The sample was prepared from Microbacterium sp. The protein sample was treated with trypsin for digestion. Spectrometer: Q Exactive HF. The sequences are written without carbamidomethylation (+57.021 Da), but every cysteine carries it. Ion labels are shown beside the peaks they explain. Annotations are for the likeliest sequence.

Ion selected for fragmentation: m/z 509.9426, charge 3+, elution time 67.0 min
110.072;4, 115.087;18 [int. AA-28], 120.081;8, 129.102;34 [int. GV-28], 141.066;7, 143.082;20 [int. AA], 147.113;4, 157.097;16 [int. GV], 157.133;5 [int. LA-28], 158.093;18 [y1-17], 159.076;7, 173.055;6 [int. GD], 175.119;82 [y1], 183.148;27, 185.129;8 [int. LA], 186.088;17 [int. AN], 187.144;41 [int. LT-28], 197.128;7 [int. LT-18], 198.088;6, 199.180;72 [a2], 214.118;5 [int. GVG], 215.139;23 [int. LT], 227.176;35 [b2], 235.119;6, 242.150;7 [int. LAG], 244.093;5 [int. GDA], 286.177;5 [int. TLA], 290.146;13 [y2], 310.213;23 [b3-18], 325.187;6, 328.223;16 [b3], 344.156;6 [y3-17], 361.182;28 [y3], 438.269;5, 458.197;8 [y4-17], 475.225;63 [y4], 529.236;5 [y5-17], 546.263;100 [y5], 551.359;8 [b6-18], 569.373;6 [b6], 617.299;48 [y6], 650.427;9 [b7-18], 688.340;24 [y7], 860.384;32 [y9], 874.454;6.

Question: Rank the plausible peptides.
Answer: {"LLTLAGVGDAAANADR": "almost certain"}

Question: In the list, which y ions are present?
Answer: y1, y2, y3, y4, y5, y6, y7 and y9.

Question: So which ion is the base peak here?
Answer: m/z 546.263, ion y5, the last 5 residues (ANADR), charge 1+.

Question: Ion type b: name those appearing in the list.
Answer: b2, b3 and b6.

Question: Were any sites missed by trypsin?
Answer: No missed cleavages.